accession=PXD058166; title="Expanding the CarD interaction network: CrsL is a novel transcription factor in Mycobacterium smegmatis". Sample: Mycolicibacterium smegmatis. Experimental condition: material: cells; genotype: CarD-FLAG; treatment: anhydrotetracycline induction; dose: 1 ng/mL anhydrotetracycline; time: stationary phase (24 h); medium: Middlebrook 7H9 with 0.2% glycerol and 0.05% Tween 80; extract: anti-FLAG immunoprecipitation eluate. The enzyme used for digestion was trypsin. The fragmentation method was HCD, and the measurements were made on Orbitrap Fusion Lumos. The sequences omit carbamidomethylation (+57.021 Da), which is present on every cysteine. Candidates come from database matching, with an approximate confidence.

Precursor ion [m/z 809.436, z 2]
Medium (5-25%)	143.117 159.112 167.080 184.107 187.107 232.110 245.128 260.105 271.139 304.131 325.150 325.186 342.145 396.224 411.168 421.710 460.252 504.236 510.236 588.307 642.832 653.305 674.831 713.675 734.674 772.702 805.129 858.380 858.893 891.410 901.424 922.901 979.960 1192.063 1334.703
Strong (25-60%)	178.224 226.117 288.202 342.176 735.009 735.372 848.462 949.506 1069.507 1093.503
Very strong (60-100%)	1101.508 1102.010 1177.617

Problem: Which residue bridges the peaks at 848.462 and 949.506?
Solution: The separation is 101.044, consistent with threonine (T) at residue mass 101.048.

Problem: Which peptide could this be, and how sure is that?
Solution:
#1 AVNGVDLTLFQGDLR (almost certain)

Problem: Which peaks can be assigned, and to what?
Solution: {"143.117": "a2", "271.139": "int. VNG", "288.202": "y2", "325.150": "b4-NH3", "342.176": "b4", "460.252": "y4", "588.307": "y5", "735.372": "y6", "848.462": "y7", "949.506": "y8", "1177.617": "y10"}